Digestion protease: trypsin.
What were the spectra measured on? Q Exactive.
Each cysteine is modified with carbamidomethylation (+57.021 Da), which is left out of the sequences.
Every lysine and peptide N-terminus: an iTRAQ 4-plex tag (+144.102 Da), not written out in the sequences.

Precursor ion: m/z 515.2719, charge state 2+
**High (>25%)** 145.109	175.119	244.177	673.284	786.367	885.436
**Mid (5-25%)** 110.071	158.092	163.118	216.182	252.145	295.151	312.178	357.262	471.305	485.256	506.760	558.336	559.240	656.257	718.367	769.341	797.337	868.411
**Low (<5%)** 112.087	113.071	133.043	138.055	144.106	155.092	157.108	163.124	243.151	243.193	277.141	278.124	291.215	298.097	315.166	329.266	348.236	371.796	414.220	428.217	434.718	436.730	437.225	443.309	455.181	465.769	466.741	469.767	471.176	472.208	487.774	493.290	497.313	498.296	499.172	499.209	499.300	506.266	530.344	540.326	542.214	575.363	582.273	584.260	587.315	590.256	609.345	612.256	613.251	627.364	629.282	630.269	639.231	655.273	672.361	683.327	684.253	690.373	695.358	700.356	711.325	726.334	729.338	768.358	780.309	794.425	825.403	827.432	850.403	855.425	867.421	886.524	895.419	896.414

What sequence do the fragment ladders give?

In neutral form, the 2+ precursor at m/z 515.2719 has a mass of 1028.529 Da.

y-ion series, C-terminus onward, starting at 19.018 (water plus a proton):
y1 175.119: +156.101 = R
y2 312.178: +137.059 = H
y3 472.208: +160.030 = C(+57.02)
y4 559.240: +87.032 = S
y5 673.284: +114.044 = N
y6 786.367: +113.083 = L/I
MH+ - last y ion: 243.17 = V with the terminal +144.10

Beginning at a proton (1.007), read the b ions from the N-terminus:
b1 244.177: +243.170 = V with the terminal +144.10
b2 357.262: +113.085 = L/I
b3 471.305: +114.043 = N
b4 558.336: +87.031 = S
b5 718.367: +160.031 = C(+57.02)
b6 855.425: +137.058 = H
Last b ion to MH+ minus water: 156.10 = R

The spectrum is assigned to VINSCHR, calculated mass 1028.531 Da. The masses do not tell L from I, so that choice is not read from the ladders.

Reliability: 99%
Fragment assignments:
175.12,y(1)
312.18,y(2)
472.21,y(3)
559.24,y(4)
673.28,y(5)
786.37,y(6)
244.18,b(1)
357.26,b(2)
471.31,b(3)
558.34,b(4)
718.37,b(5)
855.43,b(6)
428.22,b(6)²⁺
157.11,y(1)-H2O
158.09,y(1)-NH3
295.15,y(2)-NH3
455.18,y(3)-NH3
542.21,y(4)-NH3
655.27,y(5)-H2O
656.26,y(5)-NH3
768.36,y(6)-H2O
769.34,y(6)-NH3
540.33,b(4)-H2O
700.36,b(5)-H2O
216.18,a(1)
329.27,a(2)
443.31,a(3)
530.34,a(4)
690.37,a(5)
827.43,a(6)
506.27,prec-H2O²⁺
506.76,prec-NH3²⁺
298.10,internal-CH
315.17,internal-INS
499.17,internal-NSCH
110.07,imm(H)
112.09,imm(R-NH3)
133.04,imm(C(cam))
145.11,cleaved tag